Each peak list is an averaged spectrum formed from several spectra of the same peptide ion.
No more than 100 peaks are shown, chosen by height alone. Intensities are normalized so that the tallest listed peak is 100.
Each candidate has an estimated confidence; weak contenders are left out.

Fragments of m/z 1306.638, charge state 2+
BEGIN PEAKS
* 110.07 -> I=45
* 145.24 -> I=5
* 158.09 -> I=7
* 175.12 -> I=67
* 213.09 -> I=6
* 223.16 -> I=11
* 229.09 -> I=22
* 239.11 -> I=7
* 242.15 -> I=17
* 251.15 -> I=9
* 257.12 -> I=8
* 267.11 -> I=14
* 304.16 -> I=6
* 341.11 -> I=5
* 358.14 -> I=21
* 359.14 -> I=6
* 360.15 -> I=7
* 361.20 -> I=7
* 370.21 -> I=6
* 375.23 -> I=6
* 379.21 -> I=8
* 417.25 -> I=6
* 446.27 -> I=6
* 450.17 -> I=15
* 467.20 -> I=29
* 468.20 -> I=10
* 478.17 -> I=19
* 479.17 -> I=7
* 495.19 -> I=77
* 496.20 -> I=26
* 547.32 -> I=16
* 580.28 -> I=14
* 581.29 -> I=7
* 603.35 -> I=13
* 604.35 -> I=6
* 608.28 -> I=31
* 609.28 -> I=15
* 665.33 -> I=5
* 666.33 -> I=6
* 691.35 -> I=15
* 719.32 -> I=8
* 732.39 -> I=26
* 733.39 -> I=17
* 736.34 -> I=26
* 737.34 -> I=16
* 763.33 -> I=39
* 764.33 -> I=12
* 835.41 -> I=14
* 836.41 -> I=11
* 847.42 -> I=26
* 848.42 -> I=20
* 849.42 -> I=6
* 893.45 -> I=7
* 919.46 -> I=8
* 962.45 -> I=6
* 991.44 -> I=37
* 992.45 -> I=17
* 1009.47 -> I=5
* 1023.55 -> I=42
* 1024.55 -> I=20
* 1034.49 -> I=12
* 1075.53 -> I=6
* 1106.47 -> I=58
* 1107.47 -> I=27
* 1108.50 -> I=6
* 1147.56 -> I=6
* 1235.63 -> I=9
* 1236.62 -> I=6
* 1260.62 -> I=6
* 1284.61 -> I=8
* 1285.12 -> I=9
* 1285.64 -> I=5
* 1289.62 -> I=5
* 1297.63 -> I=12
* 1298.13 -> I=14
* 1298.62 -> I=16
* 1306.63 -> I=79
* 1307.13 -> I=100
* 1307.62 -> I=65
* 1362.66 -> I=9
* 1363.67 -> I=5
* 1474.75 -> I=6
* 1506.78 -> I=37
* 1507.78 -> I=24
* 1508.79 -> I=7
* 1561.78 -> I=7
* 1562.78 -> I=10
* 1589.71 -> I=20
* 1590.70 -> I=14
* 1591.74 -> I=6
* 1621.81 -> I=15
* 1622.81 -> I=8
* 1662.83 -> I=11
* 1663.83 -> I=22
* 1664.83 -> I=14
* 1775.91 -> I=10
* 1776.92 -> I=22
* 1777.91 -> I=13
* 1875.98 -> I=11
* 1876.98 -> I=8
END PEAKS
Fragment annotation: [(175.12, "y1 +R"), (304.16, "y2 +E"), (417.25, "y3 +I"), (603.35, "y5 +SV"), (732.39, "y6 +E"), (847.42, "y7 +D"), (962.45, "y8 +D"), (1075.53, "y9 +L"), (229.09, "b2 +NN"), (358.14, "b3 +E"), (495.19, "b4 +H"), (608.28, "b5 +I"), (158.09, "y1-17"), (341.11, "b3-17"), (478.17, "b4-17"), (719.32, "b6-18"), (467.20, "a4"), (580.28, "a5"), (1297.63, "precursor-18^2+"), (1306.63, "precursor^2+"), (223.16, "int(HI-28)"), (239.11, "int(EH-28)"), (251.15, "int(HI)"), (267.11, "int(EH)"), (110.07, "imm(H)"), (359.14, "b3 iso1"), (468.20, "a4 iso1"), (479.17, "b4-17 iso1"), (496.20, "b4 iso1"), (581.29, "a5 iso1"), (604.35, "y5 iso1"), (609.28, "b5 iso1"), (733.39, "y6 iso1"), (848.42, "y7 iso1"), (849.42, "y7 iso2"), (1298.13, "precursor-18^2+ iso1"), (1298.62, "precursor-18^2+ iso2"), (1307.13, "precursor^2+ iso1"), (1307.62, "precursor^2+ iso2")]
Possible sequences:
#1 NNEHIQ[Deamidated]VITSLTN[Deamidated]ALDDESVIER (confidence 0.99)
Modifications: deamidation on Q6 and deamidation on N13
Theoretical neutral mass: 2611.2613 Da
Share of listed intensity explained: 52%
Bond coverage: 12 of 22
Protein match: PTS system mannitol-specific EIICBA component (mtlA, P00550)
Stretches of unproven order: Q6-A14, S19-V20

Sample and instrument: Organism(s): Escherichia coli. Fragmentation technique: HCD.